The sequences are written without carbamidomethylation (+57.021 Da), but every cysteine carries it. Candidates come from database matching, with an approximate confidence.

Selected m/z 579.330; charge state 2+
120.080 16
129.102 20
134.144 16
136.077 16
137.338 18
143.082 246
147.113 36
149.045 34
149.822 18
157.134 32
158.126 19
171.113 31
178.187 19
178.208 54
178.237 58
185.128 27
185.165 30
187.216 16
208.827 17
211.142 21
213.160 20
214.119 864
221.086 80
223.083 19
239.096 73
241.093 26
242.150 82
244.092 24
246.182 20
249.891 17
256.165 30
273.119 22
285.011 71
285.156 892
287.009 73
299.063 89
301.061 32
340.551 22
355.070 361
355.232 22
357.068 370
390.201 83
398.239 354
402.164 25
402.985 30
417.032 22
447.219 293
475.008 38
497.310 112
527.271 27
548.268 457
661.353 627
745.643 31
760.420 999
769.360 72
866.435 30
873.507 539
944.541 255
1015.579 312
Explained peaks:
147.11,y1
390.20,y3
447.22,y4
548.27,y5
661.35,y6
760.42,y7
873.51,y8
944.54,y9
1015.58,y10
143.08,b1
214.12,b2
285.16,b3
398.24,b4
497.31,b5
129.10,y1-H2O
157.13,int(AI-CO)
185.13,int(AI)
185.17,int(IV-CO)
213.16,int(IV)
244.09,int(NE)
256.17,int(AAI)
273.12,int(TGN)
355.23,int(AAIV)
402.16,int(TGNE)
Shortlist:
- [Carbamyl]-VAAIVITGNEK - strong
Chemical formula: C50H88N14O17
Theoretical neutral mass: 1156.6452 Da
Explained intensity: 77%
Backbone bonds with an ion: 9 of 10
Order not fixed by the main ion series: N9-E10

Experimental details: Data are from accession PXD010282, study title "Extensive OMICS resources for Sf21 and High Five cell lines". Organisms in this study: Spodoptera frugiperda and Trichoplusia ni. The sample: strain: High Five; material: cells; extract: tryptic peptides, high pH reversed-phase prefractionated; method: MaxQuant Andromeda peak list, HCD FTMS. Digestion of the proteins employed trypsin. The peak lists were processed by MaxQuant, which moves fragments of known charge to their 1+ m/z.